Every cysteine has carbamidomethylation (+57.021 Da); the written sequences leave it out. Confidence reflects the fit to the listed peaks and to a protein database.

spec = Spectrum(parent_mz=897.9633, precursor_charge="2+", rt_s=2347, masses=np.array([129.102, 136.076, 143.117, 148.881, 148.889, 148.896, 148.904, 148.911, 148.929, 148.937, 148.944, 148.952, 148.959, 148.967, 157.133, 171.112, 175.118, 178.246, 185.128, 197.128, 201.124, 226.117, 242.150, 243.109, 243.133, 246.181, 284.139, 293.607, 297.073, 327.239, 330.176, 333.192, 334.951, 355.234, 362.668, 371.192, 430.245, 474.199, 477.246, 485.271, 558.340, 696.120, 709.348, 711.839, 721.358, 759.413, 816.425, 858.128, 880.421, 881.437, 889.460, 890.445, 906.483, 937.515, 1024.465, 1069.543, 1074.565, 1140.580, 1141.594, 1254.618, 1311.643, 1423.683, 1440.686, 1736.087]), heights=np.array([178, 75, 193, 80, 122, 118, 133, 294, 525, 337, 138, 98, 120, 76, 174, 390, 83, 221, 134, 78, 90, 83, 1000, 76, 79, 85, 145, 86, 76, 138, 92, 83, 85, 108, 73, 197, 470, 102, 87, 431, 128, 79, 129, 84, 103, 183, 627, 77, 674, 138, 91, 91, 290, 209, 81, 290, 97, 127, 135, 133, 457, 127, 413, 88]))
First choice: GLAIEGNAYFSNKPWK
Estimated confidence: 99%
Calculated monoisotopic mass: 1793.9101 Da
Explained intensity: 44%
Bonds covered: 12 of 15
Order taken from the database: G1-L2, S11-N12, W15-K16
Fragment ions:
y1-H2O	129.102
imm(Y)	136.076
a2	143.117
b2	171.112
b3	242.150
GNA internal	243.109
a4	327.239
SNK internal	330.176
y2	333.192
b4	355.234
AIEG internal	371.192
y3	430.245
FSNK internal	477.246
y4	558.340
b8-NH3	709.348
y12-H2O++	711.839
y6	759.413
y7	906.483
y8	1069.543
y9	1140.580
y10	1254.618
y11	1311.643
y12	1440.686

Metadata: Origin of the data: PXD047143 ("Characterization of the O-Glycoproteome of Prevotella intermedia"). Sample origin: Prevotella intermedia ATCC 25611 = DSM 20706. The enzyme used for digestion was trypsin. Analysis was carried out on Orbitrap Fusion Lumos.